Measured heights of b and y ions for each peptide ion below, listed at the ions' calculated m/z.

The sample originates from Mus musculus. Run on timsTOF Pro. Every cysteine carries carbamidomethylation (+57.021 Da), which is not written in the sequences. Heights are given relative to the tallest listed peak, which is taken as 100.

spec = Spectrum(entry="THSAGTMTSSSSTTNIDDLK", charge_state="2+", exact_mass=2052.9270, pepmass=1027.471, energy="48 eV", data=[(326.1459,38,"b(3)"),(375.2238,77,"y(3)"),(397.1830,58,"b(4)"),(454.2045,66,"b(5)"),(490.2508,79,"y(4)"),(555.2521,73,"b(6)"),(686.2927,82,"b(7)"),(717.3777,62,"y(6)"),(787.3403,71,"b(8)"),(818.4254,14,"y(7)"),(874.3723,51,"b(9)"),(1006.5051,100,"y(9)"),(1048.4364,42,"b(11)"),(1093.5371,49,"y(10)")])

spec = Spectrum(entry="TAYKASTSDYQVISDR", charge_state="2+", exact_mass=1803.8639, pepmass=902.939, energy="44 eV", data=[(336.1554,82,"b(3)"),(377.1779,75,"y(3)"),(464.2504,92,"b(4)"),(490.2620,47,"y(4)"),(535.2875,100,"b(5)"),(589.3304,42,"y(5)"),(622.3195,46,"b(6)"),(717.3890,26,"y(6)"),(723.3672,28,"b(7)"),(810.3992,7,"b(8)"),(880.4523,58,"y(7)"),(925.4261,31,"b(9)"),(995.4792,38,"y(8)"),(1082.5112,55,"y(9)"),(1088.4895,72,"b(10)")])

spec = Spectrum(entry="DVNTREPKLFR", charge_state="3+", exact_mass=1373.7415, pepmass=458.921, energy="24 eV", data=[(330.7132,16,"y(5)++"),(358.1721,25,"b(6)++"),(435.2714,27,"y(3)"),(473.2851,14,"y(7)++"),(523.8089,36,"y(8)++"),(527.2880,17,"b(9)++"),(563.3664,20,"y(4)"),(580.8304,100,"y(9)++"),(586.2944,19,"b(5)"),(660.4191,10,"y(5)"),(715.3369,33,"b(6)"),(789.4617,15,"y(6)")])

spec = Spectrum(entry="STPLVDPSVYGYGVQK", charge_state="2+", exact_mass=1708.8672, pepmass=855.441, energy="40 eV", data=[(399.2238,80,"b(4)"),(431.2613,100,"y(4)"),(498.2922,81,"b(5)"),(594.3246,13,"y(5)"),(613.3192,96,"b(6)"),(651.3461,11,"y(6)"),(710.3719,38,"b(7)"),(814.4094,63,"y(7)"),(1097.5626,75,"y(10)")])

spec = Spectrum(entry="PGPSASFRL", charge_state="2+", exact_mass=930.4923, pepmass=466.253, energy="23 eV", data=[(497.2354,74,"b(6)"),(522.3035,64,"y(4)"),(593.3406,100,"y(5)"),(680.3726,90,"y(6)"),(777.4254,40,"y(7)"),(834.4468,90,"y(8)")])

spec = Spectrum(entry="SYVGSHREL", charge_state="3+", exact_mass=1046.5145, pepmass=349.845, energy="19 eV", data=[(321.1719,34,"y(5)++"),(349.6826,37,"y(6)++"),(350.1711,27,"b(3)"),(399.2169,100,"y(7)++"),(417.2456,12,"y(3)"),(480.7485,50,"y(8)++"),(554.3045,44,"y(4)"),(641.3365,26,"y(5)"),(698.3580,75,"y(6)"),(797.4265,17,"y(7)")])

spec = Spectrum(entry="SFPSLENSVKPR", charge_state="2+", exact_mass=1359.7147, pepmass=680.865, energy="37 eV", data=[(400.2667,98,"y(3)"),(419.1925,35,"b(4)"),(499.3351,51,"y(4)"),(532.2766,25,"b(5)"),(586.3671,100,"y(5)"),(661.3192,10,"b(6)"),(700.4100,78,"y(6)"),(775.3621,62,"b(7)"),(829.4526,48,"y(7)"),(942.5367,51,"y(8)"),(961.4625,83,"b(9)"),(1029.5687,71,"y(9)")])

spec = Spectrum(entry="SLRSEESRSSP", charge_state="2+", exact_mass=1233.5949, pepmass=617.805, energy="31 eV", data=[(357.2245,66,"b(3)"),(444.2565,30,"b(4)"),(446.2358,36,"y(4)"),(533.2678,100,"y(5)"),(573.2991,33,"b(5)"),(662.3104,52,"y(6)"),(702.3417,76,"b(6)"),(789.3737,45,"b(7)"),(791.3530,52,"y(7)"),(878.3850,53,"y(8)"),(945.4749,34,"b(8)")])

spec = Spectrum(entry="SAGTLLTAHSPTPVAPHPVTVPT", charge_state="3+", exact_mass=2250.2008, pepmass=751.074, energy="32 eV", data=[(316.1867,47,"y(3)"),(317.1456,24,"b(4)"),(417.2344,18,"y(4)"),(430.2296,27,"b(5)"),(516.3028,36,"y(5)"),(518.7747,46,"b(11)++"),(543.3137,10,"b(6)"),(557.8164,64,"y(11)++"),(569.2986,48,"b(12)++"),(613.3555,31,"y(6)"),(644.3614,22,"b(7)"),(667.3591,41,"b(14)++"),(700.3826,57,"y(14)++"),(702.8777,20,"b(15)++"),(715.3985,24,"b(8)"),(751.4041,50,"b(16)++"),(804.4307,10,"y(16)++"),(819.9335,25,"b(17)++"),(847.4672,60,"y(8)"),(852.4574,24,"b(9)"),(854.9545,32,"y(17)++"),(911.4965,56,"y(18)++"),(917.9941,26,"b(19)++"),(918.5043,31,"y(9)"),(939.4894,7,"b(10)"),(968.0386,38,"y(19)++"),(968.5180,25,"b(20)++"),(1017.5728,25,"y(10)"),(1018.0522,100,"b(21)++"),(1018.5624,76,"y(20)++"),(1047.0731,34,"y(21)++"),(1082.5917,27,"y(22)++")])

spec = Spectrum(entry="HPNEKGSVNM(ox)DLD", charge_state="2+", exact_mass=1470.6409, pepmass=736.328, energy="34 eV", data=[(478.2045,82,"b(4)"),(509.1912,39,"y(4)"),(606.2994,22,"b(5)"),(623.2341,35,"y(5)"),(663.3209,57,"b(6)"),(750.3529,100,"b(7)"),(849.4213,41,"b(8)"),(866.3560,89,"y(8)"),(994.4510,42,"y(9)")])

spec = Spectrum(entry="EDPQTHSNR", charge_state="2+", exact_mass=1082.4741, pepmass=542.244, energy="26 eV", data=[(376.1939,56,"y(3)"),(470.1881,59,"b(4)"),(513.2528,84,"y(4)"),(571.2358,63,"b(5)"),(614.3005,74,"y(5)"),(708.2947,68,"b(6)"),(742.3591,91,"y(6)"),(839.4119,100,"y(7)"),(909.3697,57,"b(8)"),(954.4388,40,"y(8)")])

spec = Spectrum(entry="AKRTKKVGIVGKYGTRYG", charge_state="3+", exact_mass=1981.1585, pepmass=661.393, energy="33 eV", data=[(406.7769,40,"b(7)++"),(435.2876,60,"b(8)++"),(451.2299,66,"y(8)++"),(491.8297,100,"b(9)++"),(496.2514,44,"y(4)"),(500.7642,62,"y(9)++"),(541.3638,49,"b(10)++"),(553.2729,78,"y(5)"),(569.8746,48,"b(11)++"),(585.3831,36,"b(5)"),(585.8170,33,"y(11)++"),(633.9221,86,"b(12)++"),(635.3511,66,"y(12)++"),(713.4781,33,"b(6)"),(715.4537,56,"b(13)++"),(716.3362,16,"y(6)"),(743.9645,7,"b(14)++"),(844.4312,18,"y(7)"),(869.5679,36,"b(8)"),(901.4526,19,"y(8)"),(982.6520,26,"b(9)"),(1000.5211,36,"y(9)")])